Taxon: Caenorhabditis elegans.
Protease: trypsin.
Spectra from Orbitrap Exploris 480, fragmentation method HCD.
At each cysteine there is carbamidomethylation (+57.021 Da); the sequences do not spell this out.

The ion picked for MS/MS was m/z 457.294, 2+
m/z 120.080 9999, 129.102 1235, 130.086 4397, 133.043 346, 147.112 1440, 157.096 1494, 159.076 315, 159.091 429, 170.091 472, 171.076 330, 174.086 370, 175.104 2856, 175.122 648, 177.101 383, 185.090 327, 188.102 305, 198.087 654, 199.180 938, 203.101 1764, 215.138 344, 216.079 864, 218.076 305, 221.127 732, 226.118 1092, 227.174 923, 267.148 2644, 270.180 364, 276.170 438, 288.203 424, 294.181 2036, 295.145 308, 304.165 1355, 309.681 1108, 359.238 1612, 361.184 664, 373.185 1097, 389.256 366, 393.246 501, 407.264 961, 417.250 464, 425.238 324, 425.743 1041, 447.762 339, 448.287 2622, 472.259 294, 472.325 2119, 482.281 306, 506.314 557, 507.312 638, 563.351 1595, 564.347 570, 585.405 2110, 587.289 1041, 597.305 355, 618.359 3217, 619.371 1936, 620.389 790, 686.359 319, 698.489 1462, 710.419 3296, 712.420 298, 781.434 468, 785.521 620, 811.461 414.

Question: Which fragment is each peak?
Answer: y1 (175.122) | a2 (188.102) | b2-18 (198.087) | y2 (288.203) | y3 (359.238) | b4-17 (425.238) | prec-18^2 (448.287) | y4 (472.325) | y5 (585.405) | y6 (698.489) | y7 (785.521)

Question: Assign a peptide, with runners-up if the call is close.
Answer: QSLLLAIR
Posterior probability: 99%

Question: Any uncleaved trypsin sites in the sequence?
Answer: None.

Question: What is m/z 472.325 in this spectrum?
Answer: At m/z 472.325 the ion is y4, which denotes the last 4 residues (LAIR), charge 1+.

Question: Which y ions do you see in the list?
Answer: y1, y2, y3, y4, y5, y6 and y7.